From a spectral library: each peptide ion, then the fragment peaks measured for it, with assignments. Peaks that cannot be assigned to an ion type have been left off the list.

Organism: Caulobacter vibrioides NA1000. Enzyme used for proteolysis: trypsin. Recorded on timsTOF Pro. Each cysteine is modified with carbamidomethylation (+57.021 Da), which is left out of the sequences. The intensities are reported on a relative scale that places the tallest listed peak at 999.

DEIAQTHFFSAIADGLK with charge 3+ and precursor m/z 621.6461
217.081 52 a2
239.112 109 int. TH
245.076 106 b2
317.216 170 y3
358.161 45 b3
429.190 47 b4
432.244 28 y4
438.213 37 int. AQTH
485.269 30 y5-18
503.284 177 y5
603.316 49 y11^2+
616.365 82 y6
644.833 34 y12-18^2+
687.406 105 y7
708.866 64 y13-18^2+
717.874 51 y13^2+
774.435 183 y8
801.424 38 y15-17^2+
921.503 91 y9
942.434 28 b8
1068.571 94 y10
1205.616 28 y11
1306.684 237 y12
1360.661 25 b12
1416.714 147 y13-18
1487.766 83 y14-18
1505.775 999 y14
1618.860 701 y15
Posterior probability: 99%